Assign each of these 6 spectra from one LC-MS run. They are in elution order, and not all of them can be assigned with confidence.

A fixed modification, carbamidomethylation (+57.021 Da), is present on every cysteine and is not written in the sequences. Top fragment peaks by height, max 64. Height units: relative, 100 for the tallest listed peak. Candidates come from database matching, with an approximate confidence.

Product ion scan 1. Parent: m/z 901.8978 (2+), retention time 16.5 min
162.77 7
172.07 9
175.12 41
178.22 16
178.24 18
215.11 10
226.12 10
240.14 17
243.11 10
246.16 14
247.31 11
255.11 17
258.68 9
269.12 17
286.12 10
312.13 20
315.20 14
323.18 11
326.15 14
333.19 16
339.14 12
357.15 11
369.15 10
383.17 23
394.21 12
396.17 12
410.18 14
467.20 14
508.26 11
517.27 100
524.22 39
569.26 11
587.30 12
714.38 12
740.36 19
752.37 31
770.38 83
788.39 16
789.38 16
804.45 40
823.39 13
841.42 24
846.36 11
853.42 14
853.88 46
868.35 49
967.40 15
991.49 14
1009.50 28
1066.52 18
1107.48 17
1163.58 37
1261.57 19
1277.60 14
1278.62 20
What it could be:
* AGGGGGAGGPGPAAPSS[+79.9663]PSSAR [0.85]
* AGGGGGAGGPGPAAPS[+79.9663]SPSSAR [0.10]
The doubt is over which residue is modified.
Modifications: phosphorylation on S17 | Elemental formula: C69H112N25O30P
Matched peaks (top candidate):
162.77 7 n/a
172.07 9 int. GGG
175.12 41 y(1)
178.22 16 n/a
178.24 18 n/a
215.11 10 a(4)
226.12 10 int. GPA
240.14 17 int. PAA
243.11 10 b(4)
246.16 14 y(2)
247.31 11 n/a
255.11 17 n/a
258.68 9 n/a
269.12 17 int. GGPG
286.12 10 n/a
312.13 20 n/a
315.20 14 n/a
323.18 11 n/a
326.15 14 n/a
333.19 16 y(3)
339.14 12 b(6)-18
357.15 11 b(6)
369.15 10 n/a
383.17 23 n/a
394.21 12 int. PGPAA
396.17 12 n/a
410.18 14 b(7)-18
467.20 14 b(8)-18
508.26 11 n/a
517.27 100 y(5)
524.22 39 b(9)-18
569.26 11 n/a
587.30 12 n/a
714.38 12 n/a
740.36 19 n/a
752.37 31 n/a
770.38 83 y(8)-98
788.39 16 n/a
789.38 16 n/a
804.45 40 n/a
823.39 13 n/a
841.42 24 y(9)-98
846.36 11 n/a
853.42 14 n/a
853.88 46 n/a
868.35 49 y(8)
967.40 15 n/a
991.49 14 n/a
1009.50 28 y(11)-98
1066.52 18 y(12)-98
1107.48 17 y(11)
1163.58 37 y(13)-98
1261.57 19 y(13)
1277.60 14 y(15)-98
1278.62 20 n/a

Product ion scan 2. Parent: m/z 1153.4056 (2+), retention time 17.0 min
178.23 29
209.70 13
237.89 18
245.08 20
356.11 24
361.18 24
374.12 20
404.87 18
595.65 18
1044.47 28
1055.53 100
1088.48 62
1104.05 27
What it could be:
* EDEEEDEDEPTETETS[+79.9663]GER [0.25]
* EDEEEDEDEPT[+79.9663]ETETSGER [0.15]
* EDEEEDEDEPTET[+79.9663]ETSGER [0.15]
* EDEEEDEDEPTETET[+79.9663]SGER [0.05]
The doubt is over which residue is modified.
Matched peaks (top candidate):
178.23 29 n/a
209.70 13 n/a
237.89 18 n/a
245.08 20 b(2)
356.11 24 b(3)-18
361.18 24 y(3)
374.12 20 b(3)
404.87 18 n/a
595.65 18 n/a
1044.47 28 n/a
1055.53 100 n/a
1088.48 62 y(10)-98
1104.05 27 n/a

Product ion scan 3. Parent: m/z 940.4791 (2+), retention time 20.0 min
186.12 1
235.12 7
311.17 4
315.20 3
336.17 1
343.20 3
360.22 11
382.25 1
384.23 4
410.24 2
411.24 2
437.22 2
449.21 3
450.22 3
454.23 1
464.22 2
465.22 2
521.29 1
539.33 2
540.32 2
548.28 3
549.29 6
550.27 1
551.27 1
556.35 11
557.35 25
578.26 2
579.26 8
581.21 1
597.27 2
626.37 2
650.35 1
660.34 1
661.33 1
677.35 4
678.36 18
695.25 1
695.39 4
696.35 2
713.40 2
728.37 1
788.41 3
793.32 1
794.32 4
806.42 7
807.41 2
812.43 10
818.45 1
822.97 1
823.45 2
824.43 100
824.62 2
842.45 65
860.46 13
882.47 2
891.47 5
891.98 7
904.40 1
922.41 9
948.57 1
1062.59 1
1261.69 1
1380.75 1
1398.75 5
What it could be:
* HPTDIRPPEQVKS[+79.9663]PAK [0.90]
Modifications: phosphorylation on S13 | Elemental formula: C79H131N24O27P
Matched peaks:
186.12 1 n/a
235.12 7 b(2)
311.17 4 n/a
315.20 3 y(3)
336.17 1 b(3)
343.20 3 n/a
360.22 11 n/a
382.25 1 n/a
384.23 4 y(4)-98
410.24 2 n/a
411.24 2 n/a
437.22 2 n/a
449.21 3 n/a
450.22 3 n/a
454.23 1 n/a
464.22 2 n/a
465.22 2 n/a
521.29 1 n/a
539.33 2 n/a
540.32 2 n/a
548.28 3 n/a
549.29 6 n/a
550.27 1 n/a
551.27 1 n/a
556.35 11 n/a
557.35 25 n/a
578.26 2 n/a
579.26 8 n/a
581.21 1 n/a
597.27 2 n/a
626.37 2 n/a
650.35 1 n/a
660.34 1 n/a
661.33 1 n/a
677.35 4 n/a
678.36 18 n/a
695.25 1 n/a
695.39 4 n/a
696.35 2 n/a
713.40 2 n/a
728.37 1 n/a
788.41 3 n/a
793.32 1 n/a
794.32 4 n/a
806.42 7 n/a
807.41 2 n/a
812.43 10 n/a
818.45 1 b(15)-98^2
822.97 1 y(15)-98^2
823.45 2 n/a
824.43 100 n/a
824.62 2 n/a
842.45 65 n/a
860.46 13 n/a
882.47 2 n/a
891.47 5 prec-98^2
891.98 7 prec-98^2 M+1
904.40 1 n/a
922.41 9 n/a
948.57 1 n/a
1062.59 1 y(10)-98
1261.69 1 n/a
1380.75 1 b(12)-18
1398.75 5 b(12)

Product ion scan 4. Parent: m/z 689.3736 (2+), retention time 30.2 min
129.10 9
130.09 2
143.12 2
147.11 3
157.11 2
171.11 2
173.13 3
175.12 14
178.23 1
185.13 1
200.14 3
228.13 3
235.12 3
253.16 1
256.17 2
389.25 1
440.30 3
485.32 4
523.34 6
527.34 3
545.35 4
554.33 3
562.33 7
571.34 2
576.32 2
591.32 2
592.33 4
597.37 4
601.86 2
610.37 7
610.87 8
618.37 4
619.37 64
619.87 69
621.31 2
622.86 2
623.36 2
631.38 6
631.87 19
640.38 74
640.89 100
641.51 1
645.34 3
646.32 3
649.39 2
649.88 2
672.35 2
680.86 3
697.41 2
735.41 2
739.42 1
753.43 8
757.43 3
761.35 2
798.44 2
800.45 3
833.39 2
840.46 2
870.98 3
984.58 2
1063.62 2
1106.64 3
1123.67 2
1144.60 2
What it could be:
* GILRT[+79.9663]PDTIRR [0.99]
Modifications: phosphorylation on T5 | Elemental formula: C55H101N20O19P
Matched peaks:
129.10 9 n/a
130.09 2 n/a
143.12 2 a(2)
147.11 3 n/a
157.11 2 y(1)-18
171.11 2 b(2)
173.13 3 n/a
175.12 14 y(1)
178.23 1 n/a
185.13 1 n/a
200.14 3 n/a
228.13 3 n/a
235.12 3 n/a
253.16 1 n/a
256.17 2 n/a
389.25 1 n/a
440.30 3 b(4)
485.32 4 n/a
523.34 6 b(5)-98
527.34 3 y(4)-18
545.35 4 y(4)
554.33 3 n/a
562.33 7 n/a
571.34 2 n/a
576.32 2 n/a
591.32 2 n/a
592.33 4 n/a
597.37 4 n/a
601.86 2 n/a
610.37 7 n/a
610.87 8 n/a
618.37 4 n/a
619.37 64 n/a
619.87 69 n/a
621.31 2 b(5)
622.86 2 n/a
623.36 2 n/a
631.38 6 n/a
631.87 19 n/a
640.38 74 prec-98^2
640.89 100 prec-98^2 M+1
641.51 1 n/a
645.34 3 n/a
646.32 3 n/a
649.39 2 n/a
649.88 2 n/a
672.35 2 n/a
680.86 3 prec-17^2
697.41 2 n/a
735.41 2 b(7)-98
739.42 1 y(6)-18
753.43 8 n/a
757.43 3 y(6)
761.35 2 n/a
798.44 2 n/a
800.45 3 n/a
833.39 2 b(7)
840.46 2 y(7)-98
870.98 3 n/a
984.58 2 n/a
1063.62 2 n/a
1106.64 3 n/a
1123.67 2 n/a
1144.60 2 n/a

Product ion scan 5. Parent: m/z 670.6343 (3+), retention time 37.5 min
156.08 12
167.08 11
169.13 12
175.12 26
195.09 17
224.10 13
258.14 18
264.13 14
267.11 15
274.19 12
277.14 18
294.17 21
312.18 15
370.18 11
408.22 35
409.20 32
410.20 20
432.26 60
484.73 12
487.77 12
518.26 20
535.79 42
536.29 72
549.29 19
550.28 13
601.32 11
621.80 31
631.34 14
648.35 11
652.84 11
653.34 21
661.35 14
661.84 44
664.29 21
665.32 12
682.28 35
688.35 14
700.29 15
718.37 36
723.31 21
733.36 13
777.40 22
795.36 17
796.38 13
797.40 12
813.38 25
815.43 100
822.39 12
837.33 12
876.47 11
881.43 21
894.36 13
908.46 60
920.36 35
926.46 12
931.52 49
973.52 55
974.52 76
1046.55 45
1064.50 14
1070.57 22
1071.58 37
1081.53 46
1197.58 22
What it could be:
* GHSETSTLSS[+79.9663]QPSIDEVR [0.50]
* GHSETSTLS[+79.9663]SQPSIDEVR [0.50]
The doubt is over which residue is modified.
Matched peaks (top candidate):
156.08 12 n/a
167.08 11 n/a
169.13 12 n/a
175.12 26 y(1)
195.09 17 b(2)
224.10 13 n/a
258.14 18 n/a
264.13 14 n/a
267.11 15 n/a
274.19 12 y(2)
277.14 18 n/a
294.17 21 n/a
312.18 15 n/a
370.18 11 n/a
408.22 35 y(7)^2
409.20 32 n/a
410.20 20 n/a
432.26 60 n/a
484.73 12 n/a
487.77 12 n/a
518.26 20 y(4)
535.79 42 n/a
536.29 72 n/a
549.29 19 n/a
550.28 13 y(10)-98^2
601.32 11 n/a
621.80 31 n/a
631.34 14 y(5)
648.35 11 n/a
652.84 11 n/a
653.34 21 n/a
661.35 14 n/a
661.84 44 n/a
664.29 21 n/a
665.32 12 n/a
682.28 35 b(7)-18
688.35 14 n/a
700.29 15 b(7)
718.37 36 y(6)
723.31 21 n/a
733.36 13 n/a
777.40 22 n/a
795.36 17 b(8)-18
796.38 13 n/a
797.40 12 n/a
813.38 25 b(8)
815.43 100 y(7)
822.39 12 n/a
837.33 12 n/a
876.47 11 n/a
881.43 21 n/a
894.36 13 n/a
908.46 60 n/a
920.36 35 n/a
926.46 12 y(8)-17
931.52 49 n/a
973.52 55 n/a
974.52 76 n/a
1046.55 45 n/a
1064.50 14 n/a
1070.57 22 n/a
1071.58 37 n/a
1081.53 46 n/a
1197.58 22 n/a

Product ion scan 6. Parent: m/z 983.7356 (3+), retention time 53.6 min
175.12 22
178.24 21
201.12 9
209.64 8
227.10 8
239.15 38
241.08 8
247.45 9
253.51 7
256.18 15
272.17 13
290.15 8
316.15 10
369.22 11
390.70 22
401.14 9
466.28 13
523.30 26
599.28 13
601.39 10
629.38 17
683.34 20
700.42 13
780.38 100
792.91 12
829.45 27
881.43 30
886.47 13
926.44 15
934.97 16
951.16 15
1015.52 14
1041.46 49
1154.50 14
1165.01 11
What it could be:
* VRPYIAEGES[+79.9663]DTDS[+79.9663]DLCTPCGPPPR [0.45]
* VRPYIAEGESDT[+79.9663]DS[+79.9663]DLCTPCGPPPR [0.30]
* VRPYIAEGES[+79.9663]DT[+79.9663]DSDLCTPCGPPPR [0.25]
The doubt is over which residue is modified.
Matched peaks (top candidate):
175.12 22 y(1)
178.24 21 n/a
201.12 9 n/a
209.64 8 n/a
227.10 8 n/a
239.15 38 b(2)-17
241.08 8 n/a
247.45 9 n/a
253.51 7 n/a
256.18 15 b(2)
272.17 13 y(2)
290.15 8 n/a
316.15 10 n/a
369.22 11 y(3)
390.70 22 y(7)^2
401.14 9 n/a
466.28 13 y(4)
523.30 26 y(5)
599.28 13 n/a
601.39 10 n/a
629.38 17 b(5)
683.34 20 y(6)
700.42 13 b(6)
780.38 100 y(7)
792.91 12 n/a
829.45 27 b(7)
881.43 30 y(8)
886.47 13 b(8)
926.44 15 n/a
934.97 16 n/a
951.16 15 n/a
1015.52 14 b(9)
1041.46 49 y(9)
1154.50 14 n/a
1165.01 11 n/a

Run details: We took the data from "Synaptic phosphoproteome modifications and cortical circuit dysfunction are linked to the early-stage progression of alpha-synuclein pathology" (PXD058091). Sample from Mus musculus. Sample conditions: strain: C57; material: sensorimotor cortex homogenate; treatment: monomeric alpha-synuclein (control); time: 3 months post-injection; extract: phosphopeptide enrichment (PolyMAC). Protease used: trypsin. Instrument: Orbitrap Fusion Lumos (fragmentation by HCD).